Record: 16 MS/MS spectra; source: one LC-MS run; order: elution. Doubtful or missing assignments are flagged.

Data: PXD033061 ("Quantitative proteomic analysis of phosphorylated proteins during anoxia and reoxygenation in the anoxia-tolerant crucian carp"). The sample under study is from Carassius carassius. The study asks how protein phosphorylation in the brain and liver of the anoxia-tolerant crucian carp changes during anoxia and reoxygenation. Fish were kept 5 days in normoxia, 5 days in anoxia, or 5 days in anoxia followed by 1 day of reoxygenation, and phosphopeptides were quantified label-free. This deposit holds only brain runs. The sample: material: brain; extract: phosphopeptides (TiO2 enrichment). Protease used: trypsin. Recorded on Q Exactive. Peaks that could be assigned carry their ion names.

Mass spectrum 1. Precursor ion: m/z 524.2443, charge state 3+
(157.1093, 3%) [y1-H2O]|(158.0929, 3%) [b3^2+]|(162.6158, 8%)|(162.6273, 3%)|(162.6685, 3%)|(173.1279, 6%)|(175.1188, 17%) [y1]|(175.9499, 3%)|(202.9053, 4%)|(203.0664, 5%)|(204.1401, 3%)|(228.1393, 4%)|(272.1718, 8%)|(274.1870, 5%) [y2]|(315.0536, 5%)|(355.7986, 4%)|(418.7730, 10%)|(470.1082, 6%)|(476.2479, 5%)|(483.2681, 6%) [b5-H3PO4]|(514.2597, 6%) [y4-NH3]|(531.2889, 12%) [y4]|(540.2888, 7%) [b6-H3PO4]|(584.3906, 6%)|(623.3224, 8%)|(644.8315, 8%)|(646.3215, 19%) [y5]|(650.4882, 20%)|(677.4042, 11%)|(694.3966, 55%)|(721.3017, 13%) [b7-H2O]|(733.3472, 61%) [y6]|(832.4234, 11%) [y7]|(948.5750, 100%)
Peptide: RTGS[+79.9663]VGTVSDQEVR
Conf.: tentative
Not ruled out: RT[+79.9663]GSVGTVSDQEVR, tentative
Measured neutral mass: 1569.711 Da

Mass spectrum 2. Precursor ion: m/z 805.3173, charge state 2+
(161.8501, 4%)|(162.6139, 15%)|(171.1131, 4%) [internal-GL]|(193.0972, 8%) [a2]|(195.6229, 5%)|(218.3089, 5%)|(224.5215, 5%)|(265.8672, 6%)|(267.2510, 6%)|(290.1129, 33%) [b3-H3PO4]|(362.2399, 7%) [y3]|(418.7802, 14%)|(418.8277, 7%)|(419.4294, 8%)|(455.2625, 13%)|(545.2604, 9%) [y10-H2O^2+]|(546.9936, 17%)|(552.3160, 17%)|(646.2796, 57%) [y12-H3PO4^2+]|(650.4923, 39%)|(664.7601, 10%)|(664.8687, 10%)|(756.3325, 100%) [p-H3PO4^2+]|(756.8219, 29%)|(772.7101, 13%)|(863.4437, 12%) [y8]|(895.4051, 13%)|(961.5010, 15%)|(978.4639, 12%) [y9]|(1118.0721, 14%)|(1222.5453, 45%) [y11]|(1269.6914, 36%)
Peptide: GYS[+79.9663]DEDDESGLSKK
Conf.: fairly confident
Modified residues: phosphorylation on S3; Explained intensity: 49%; Measured neutral mass: 1608.620 Da

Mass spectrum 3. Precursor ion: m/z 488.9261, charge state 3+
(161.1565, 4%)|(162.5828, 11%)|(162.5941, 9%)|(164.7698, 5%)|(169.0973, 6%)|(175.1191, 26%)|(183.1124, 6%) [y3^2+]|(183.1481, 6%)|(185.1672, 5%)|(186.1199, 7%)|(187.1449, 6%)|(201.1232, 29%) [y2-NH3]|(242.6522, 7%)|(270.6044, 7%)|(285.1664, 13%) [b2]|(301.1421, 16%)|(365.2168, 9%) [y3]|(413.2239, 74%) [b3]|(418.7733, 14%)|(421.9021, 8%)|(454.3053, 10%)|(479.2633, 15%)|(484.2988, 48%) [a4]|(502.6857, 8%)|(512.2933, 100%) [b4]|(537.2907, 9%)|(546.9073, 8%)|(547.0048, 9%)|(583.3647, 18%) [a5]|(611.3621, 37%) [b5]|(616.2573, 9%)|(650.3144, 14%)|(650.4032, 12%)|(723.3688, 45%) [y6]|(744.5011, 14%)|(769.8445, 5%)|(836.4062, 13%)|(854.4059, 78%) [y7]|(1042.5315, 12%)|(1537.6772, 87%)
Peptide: RQQVVMTEQFAK
Conf.: confident
Modified residues: none; Explained intensity: 56%; Measured neutral mass: 1463.756 Da

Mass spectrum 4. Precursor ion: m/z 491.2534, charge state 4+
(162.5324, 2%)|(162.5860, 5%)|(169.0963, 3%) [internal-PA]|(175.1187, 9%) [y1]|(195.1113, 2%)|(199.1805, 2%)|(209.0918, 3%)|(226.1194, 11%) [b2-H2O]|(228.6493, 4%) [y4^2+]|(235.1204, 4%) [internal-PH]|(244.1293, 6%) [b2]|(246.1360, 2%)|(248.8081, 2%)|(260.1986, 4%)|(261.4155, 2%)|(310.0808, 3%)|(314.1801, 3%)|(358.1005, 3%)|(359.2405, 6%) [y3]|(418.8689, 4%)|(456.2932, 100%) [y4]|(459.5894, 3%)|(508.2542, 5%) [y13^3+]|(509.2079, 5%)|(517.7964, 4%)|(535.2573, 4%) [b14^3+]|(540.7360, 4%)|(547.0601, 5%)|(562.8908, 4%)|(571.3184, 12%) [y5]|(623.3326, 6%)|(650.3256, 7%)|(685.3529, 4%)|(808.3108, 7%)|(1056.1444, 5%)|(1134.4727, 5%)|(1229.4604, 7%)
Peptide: DKVPHEEEDALKDPAIR
Conf.: fairly confident
Modified residues: none; Explained intensity: 61%; Measured neutral mass: 1960.984 Da

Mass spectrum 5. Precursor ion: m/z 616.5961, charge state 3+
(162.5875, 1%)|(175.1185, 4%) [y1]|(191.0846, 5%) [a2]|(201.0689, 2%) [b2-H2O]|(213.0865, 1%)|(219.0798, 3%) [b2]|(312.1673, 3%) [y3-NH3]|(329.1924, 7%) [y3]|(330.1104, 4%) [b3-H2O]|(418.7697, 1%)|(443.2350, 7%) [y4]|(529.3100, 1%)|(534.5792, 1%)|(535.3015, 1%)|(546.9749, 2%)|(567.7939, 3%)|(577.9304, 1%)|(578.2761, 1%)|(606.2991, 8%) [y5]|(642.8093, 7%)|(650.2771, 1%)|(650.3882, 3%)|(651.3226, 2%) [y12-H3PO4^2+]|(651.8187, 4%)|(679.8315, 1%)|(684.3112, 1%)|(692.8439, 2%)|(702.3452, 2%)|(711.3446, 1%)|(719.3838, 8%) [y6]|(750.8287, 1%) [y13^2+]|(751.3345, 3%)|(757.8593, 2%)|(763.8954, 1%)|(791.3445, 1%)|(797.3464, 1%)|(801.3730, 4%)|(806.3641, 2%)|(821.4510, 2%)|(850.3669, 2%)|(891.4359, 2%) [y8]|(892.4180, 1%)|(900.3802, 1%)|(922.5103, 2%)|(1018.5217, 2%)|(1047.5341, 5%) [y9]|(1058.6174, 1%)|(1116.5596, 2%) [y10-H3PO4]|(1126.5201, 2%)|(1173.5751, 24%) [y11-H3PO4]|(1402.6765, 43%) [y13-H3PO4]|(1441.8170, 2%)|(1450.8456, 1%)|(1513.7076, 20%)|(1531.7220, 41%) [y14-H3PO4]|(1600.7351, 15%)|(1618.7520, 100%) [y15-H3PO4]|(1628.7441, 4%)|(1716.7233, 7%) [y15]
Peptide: MSETQGS[+79.9663]RGDIYNPGR
Conf.: fairly confident
Not ruled out: MSET[+79.9663]QGSRGDIYNPGR, doubtful
Modified residues: phosphorylation on S7; Explained intensity: 72%; Measured neutral mass: 1846.766 Da

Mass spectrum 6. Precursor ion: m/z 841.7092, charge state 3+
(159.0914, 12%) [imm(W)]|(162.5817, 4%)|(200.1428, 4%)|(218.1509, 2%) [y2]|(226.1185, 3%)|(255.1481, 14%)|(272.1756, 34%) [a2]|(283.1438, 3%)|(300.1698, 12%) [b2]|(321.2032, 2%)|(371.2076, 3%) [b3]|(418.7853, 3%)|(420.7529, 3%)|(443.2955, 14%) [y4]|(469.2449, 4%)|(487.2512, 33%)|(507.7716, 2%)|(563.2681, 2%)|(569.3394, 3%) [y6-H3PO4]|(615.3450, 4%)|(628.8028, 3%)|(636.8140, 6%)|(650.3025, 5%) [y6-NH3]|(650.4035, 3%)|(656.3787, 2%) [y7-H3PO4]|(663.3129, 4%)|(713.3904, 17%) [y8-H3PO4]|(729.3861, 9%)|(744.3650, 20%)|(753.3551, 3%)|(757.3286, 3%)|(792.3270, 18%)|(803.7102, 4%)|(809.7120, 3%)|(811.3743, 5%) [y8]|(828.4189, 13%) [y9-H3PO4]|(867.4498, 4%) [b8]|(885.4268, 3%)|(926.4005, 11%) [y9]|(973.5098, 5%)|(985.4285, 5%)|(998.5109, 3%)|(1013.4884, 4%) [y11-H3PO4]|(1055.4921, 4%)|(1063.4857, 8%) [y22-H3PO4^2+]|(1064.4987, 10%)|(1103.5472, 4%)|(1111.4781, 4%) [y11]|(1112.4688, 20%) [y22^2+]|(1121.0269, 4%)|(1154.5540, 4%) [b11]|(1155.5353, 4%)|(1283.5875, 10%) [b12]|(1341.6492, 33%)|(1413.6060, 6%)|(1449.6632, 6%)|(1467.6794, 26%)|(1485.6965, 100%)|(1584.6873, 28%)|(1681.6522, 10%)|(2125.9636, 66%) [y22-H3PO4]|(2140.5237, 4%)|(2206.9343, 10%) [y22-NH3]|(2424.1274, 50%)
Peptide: WLAAGRPDESAEEGQDGSGS[+79.9663]PKAK
Conf.: fairly confident
Not ruled out: WLAAGRPDESAEEGQDGS[+79.9663]GSPKAK, doubtful
Modified residues: phosphorylation on S20; Explained intensity: 36%; Measured neutral mass: 2522.106 Da

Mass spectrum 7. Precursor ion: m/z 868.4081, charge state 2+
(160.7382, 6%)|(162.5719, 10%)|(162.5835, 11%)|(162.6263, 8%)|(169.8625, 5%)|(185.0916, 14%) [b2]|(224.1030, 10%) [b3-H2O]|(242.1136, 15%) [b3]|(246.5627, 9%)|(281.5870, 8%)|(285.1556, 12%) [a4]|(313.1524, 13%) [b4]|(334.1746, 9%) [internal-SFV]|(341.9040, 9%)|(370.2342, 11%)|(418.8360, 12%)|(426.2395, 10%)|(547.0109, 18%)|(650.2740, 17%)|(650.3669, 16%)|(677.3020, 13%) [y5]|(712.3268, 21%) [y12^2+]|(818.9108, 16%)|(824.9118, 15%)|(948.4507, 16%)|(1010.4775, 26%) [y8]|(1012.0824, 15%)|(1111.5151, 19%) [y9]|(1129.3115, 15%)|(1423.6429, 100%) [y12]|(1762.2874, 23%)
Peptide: SPGAPSQTSFVNC[+57.0215]QQK
Conf.: fairly confident
Modified residues: carbamidomethylation on C13; Explained intensity: 50%; Measured neutral mass: 1734.802 Da

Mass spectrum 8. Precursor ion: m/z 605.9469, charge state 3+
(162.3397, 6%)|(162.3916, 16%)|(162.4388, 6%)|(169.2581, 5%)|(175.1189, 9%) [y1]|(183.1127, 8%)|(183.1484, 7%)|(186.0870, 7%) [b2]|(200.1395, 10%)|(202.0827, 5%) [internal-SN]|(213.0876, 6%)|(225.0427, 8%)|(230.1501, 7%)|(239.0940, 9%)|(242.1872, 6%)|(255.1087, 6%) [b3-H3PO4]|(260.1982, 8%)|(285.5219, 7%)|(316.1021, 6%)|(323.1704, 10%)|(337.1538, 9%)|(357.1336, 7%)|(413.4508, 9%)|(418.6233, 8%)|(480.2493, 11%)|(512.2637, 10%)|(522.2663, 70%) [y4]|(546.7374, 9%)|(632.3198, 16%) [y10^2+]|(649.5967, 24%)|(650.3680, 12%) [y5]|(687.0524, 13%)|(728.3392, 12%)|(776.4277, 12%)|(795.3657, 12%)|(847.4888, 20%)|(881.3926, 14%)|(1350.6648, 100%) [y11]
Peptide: ANS[+79.9663]LSNLEQEKPSYR
Conf.: fairly confident
Not ruled out: ANSLS[+79.9663]NLEQEKPSYR, doubtful
Modified residues: phosphorylation on S3; Explained intensity: 43%; Measured neutral mass: 1814.819 Da

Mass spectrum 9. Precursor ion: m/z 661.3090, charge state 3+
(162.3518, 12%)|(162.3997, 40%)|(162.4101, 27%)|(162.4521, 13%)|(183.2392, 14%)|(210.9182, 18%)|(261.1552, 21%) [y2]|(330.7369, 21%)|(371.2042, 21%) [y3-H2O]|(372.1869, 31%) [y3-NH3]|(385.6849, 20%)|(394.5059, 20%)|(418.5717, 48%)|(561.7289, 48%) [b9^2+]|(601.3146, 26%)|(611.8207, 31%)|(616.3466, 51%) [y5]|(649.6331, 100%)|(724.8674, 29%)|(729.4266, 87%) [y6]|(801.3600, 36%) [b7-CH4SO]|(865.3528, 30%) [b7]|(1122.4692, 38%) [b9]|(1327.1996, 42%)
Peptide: M[+15.9949]SMREVDEQMLNIQNK
Conf.: tentative
Not ruled out: MSM[+15.9949]REVDEQMLNIQNK, tentative
Measured neutral mass: 1980.905 Da

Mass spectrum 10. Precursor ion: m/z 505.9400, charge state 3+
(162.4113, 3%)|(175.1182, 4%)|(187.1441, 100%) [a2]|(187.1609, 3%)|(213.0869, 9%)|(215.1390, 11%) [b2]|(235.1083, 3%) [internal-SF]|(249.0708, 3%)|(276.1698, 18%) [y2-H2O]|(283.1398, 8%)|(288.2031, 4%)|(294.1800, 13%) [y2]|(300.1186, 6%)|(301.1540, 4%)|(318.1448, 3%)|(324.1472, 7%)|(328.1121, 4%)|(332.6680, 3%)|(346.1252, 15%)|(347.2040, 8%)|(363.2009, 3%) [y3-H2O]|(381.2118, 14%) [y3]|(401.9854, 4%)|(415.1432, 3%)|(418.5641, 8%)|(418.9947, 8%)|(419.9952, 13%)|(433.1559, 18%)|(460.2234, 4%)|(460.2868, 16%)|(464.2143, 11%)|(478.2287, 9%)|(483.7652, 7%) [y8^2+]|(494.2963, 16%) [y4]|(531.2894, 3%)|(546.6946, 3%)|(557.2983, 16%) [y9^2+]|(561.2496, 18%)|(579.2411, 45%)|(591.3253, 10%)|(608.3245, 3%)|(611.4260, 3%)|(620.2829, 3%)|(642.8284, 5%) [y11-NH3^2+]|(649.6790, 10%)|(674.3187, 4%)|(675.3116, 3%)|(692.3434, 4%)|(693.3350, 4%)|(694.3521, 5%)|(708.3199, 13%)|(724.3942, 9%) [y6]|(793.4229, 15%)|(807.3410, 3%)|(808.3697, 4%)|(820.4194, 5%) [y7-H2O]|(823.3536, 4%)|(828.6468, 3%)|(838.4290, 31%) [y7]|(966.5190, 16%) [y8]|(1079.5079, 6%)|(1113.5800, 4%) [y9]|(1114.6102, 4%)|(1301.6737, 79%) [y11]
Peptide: TLSTFKNTEISFK
Conf.: confident
Modified residues: none; Explained intensity: 50%; Measured neutral mass: 1514.798 Da

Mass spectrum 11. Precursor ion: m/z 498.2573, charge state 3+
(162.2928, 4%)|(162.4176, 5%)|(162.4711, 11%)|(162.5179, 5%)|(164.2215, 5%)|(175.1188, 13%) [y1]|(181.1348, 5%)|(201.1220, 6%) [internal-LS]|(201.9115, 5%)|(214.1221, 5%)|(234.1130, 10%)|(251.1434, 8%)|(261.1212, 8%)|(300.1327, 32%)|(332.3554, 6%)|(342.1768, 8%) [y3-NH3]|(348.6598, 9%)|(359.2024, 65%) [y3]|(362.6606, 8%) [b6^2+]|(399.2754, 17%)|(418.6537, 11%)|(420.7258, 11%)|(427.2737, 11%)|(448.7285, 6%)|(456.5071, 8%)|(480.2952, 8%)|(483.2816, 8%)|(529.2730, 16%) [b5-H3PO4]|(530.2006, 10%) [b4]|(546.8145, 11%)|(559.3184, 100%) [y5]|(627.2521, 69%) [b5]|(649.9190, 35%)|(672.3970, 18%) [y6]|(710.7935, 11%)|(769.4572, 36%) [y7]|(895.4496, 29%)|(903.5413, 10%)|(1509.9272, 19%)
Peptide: KFSS[+79.9663]PPPLSIPSR
Conf.: tentative
Not ruled out: KFS[+79.9663]SPPPLSIPSR, tentative
Measured neutral mass: 1491.750 Da

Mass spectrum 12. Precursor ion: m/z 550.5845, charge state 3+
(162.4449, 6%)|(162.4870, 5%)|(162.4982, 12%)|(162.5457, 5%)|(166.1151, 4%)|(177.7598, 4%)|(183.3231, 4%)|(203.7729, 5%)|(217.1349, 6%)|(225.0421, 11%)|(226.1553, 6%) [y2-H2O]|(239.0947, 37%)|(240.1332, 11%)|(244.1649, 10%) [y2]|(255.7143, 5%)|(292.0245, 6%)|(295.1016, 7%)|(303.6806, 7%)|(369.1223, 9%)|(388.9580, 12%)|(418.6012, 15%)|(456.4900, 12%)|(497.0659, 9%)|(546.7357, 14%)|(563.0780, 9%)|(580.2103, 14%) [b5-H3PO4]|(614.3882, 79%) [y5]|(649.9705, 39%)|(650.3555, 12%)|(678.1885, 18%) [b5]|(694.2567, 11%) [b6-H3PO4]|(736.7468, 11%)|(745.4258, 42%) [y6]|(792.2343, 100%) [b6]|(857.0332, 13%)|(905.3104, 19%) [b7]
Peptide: [-17.0265]-QHS[+79.9663]FDNIMLEKPK
Conf.: fairly confident
Modified residues: cyclisation to pyroglutamate on the N-terminus and phosphorylation on S3; Explained intensity: 50%; Measured neutral mass: 1648.732 Da

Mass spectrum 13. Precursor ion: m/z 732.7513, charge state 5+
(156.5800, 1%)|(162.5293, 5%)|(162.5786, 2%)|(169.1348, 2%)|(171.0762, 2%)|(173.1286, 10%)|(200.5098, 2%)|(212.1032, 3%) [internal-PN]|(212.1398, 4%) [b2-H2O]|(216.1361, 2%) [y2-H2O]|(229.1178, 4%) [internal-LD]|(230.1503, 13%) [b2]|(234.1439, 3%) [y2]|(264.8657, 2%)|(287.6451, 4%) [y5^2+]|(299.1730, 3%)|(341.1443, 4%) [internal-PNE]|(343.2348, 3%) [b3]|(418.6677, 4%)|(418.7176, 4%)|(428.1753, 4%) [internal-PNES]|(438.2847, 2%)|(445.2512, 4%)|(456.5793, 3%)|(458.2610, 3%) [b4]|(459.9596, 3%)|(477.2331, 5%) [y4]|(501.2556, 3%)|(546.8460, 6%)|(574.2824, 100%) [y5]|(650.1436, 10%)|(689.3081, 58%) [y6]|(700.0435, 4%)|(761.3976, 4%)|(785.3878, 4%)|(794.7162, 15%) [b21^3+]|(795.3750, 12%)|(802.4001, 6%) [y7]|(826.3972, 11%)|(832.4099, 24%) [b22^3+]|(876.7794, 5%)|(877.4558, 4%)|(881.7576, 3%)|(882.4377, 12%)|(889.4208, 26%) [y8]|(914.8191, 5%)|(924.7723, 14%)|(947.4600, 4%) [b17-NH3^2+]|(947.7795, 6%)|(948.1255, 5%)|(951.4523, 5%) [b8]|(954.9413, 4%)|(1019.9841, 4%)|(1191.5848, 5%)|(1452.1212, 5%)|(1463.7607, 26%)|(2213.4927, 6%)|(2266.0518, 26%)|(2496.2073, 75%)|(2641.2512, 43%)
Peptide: TKLDFSC[+57.0215]VGGTDNIKHHNEVELFESIDPNESK
Conf.: fairly confident
Modified residues: carbamidomethylation on C7; Explained intensity: 45%; Measured neutral mass: 3658.720 Da

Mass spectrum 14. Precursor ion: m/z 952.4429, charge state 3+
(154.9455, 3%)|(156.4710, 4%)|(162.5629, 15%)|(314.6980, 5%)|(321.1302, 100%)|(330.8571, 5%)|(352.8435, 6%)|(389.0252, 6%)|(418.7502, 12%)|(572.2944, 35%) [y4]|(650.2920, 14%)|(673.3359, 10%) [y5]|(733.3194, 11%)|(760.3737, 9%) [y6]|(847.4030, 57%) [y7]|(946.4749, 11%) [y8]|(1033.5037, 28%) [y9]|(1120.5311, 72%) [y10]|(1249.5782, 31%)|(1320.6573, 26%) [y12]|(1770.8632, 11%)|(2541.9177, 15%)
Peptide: RQPES[+79.9663]LDSVDSAVASLSSVSSTPHYR
Conf.: tentative
Not ruled out: RQPESLDS[+79.9663]VDSAVASLSSVSSTPHYR, doubtful; RQPESLDSVDS[+79.9663]AVASLSSVSSTPHYR, doubtful
Measured neutral mass: 2854.307 Da

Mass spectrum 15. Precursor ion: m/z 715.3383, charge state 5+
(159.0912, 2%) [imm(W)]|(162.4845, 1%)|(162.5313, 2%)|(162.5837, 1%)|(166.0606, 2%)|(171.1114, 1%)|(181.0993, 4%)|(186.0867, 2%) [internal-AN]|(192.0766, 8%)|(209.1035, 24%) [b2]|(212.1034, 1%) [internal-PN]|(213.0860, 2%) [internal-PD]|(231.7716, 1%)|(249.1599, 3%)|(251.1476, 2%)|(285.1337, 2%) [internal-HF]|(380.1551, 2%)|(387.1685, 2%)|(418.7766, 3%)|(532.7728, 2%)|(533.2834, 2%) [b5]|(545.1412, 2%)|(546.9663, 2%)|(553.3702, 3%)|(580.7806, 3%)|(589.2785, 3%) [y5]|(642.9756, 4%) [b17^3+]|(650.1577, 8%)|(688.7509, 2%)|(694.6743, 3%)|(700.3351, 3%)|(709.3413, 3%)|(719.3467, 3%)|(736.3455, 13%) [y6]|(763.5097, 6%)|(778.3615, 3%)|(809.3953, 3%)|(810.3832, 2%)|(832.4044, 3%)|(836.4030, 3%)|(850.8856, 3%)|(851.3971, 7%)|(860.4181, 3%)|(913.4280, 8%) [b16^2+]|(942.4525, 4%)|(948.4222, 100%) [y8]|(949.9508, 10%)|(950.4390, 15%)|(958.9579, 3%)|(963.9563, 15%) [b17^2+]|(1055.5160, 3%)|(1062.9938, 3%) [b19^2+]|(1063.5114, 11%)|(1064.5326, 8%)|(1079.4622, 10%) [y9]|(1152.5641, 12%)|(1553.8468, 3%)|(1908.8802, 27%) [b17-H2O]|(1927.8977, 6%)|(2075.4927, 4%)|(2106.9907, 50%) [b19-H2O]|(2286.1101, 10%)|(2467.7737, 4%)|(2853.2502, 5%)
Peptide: AHPNIHFSVMHPGWVDTPTIANAMPDFHSSMK
Conf.: fairly confident
Modified residues: none; Explained intensity: 58%; Measured neutral mass: 3571.655 Da

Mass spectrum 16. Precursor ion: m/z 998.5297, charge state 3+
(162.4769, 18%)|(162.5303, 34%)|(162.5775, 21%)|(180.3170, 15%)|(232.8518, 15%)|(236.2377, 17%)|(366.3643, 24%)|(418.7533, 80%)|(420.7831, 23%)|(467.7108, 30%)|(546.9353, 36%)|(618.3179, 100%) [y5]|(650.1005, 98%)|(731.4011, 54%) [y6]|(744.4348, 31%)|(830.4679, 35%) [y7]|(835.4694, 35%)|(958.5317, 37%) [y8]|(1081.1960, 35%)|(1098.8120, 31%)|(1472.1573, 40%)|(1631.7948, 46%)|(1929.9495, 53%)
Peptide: QKHPDKEVEQLIELANYQVLSQQQK
Conf.: tentative
Measured neutral mass: 2992.567 Da